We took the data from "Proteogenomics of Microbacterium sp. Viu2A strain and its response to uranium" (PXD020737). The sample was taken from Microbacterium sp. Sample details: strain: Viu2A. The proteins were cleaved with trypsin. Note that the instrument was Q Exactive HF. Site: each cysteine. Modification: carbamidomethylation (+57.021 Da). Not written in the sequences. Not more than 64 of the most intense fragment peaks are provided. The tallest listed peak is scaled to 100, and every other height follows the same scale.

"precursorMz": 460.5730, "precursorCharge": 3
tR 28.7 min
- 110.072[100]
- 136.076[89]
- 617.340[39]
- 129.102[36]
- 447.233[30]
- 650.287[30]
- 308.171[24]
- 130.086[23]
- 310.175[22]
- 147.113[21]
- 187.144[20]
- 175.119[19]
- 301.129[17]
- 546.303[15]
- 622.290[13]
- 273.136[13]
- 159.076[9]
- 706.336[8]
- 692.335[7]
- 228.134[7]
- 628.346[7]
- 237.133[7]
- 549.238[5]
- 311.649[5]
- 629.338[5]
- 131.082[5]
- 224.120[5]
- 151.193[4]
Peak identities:
110.07: imm. H
136.08: imm. Y
617.34: y5
129.10: y1-H2O
447.23: y3
650.29: b5
308.17: int(AVH)
130.09: y1-NH3
310.18: y2
147.11: y1
301.13: int(HY)
546.30: y4
622.29: a5
273.14: int(HY-CO)
237.13: int(VH)
549.24: b4
224.12: y3^2+
Best hit: YNRDTLAVHYK
How sure: 99%
PTMs: none; Chemical formula: C62H94N18O18; Calculated mass: 1378.6993 Da; Error: -1.6 ppm; Intensity explained: 84%; Protein match: UvrABC system protein A (uvrA, A0AAJ5VDV8); Residues: 783-793; Observed mass: 1378.697 Da; Residues whose order the peaks leave open: Y1-D4